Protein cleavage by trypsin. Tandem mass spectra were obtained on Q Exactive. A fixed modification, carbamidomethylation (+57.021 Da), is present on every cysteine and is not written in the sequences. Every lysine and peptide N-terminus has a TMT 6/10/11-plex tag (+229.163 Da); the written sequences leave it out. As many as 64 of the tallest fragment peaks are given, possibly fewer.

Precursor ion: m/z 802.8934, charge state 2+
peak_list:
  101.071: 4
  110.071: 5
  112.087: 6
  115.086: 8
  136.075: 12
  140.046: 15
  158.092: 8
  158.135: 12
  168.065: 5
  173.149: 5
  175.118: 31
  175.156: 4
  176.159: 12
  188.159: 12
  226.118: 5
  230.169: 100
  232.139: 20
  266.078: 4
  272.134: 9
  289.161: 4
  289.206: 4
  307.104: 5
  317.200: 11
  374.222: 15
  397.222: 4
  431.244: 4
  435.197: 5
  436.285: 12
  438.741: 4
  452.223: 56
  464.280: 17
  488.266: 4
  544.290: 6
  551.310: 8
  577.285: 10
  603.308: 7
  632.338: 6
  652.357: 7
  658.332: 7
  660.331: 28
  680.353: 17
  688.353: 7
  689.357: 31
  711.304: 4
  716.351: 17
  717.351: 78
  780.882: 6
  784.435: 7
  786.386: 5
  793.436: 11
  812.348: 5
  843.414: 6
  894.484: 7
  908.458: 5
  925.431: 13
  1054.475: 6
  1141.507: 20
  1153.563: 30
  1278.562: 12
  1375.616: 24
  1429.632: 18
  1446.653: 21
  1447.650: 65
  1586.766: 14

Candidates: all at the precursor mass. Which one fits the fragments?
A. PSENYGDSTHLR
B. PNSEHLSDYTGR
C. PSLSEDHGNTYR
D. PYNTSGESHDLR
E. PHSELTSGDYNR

PHSELTSGDYNR, choice E. Compare the matched b and y ions: 2 for A, 3 for B, 2 for C, 2 for D and 16 for E.

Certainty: 99%
Annotation: 110.071 H immonium, 112.087 R-17 immonium, 136.075 Y immonium, 158.092 y1-17, 175.118 y1, 230.169 whole tag, 272.134 y2-17, 289.161 y2, 435.197 y3-17, 436.285 a2, 438.741 b6-18^2, 452.223 y3, 464.280 b2, 551.310 b3, 577.285 b9^2, 652.357 a4, 680.353 b4, 711.304 y6, 793.436 b5, 812.348 y7, 894.484 b6, 925.431 y8, 1054.475 y9, 1141.507 y10, 1153.563 b9, 1278.562 y11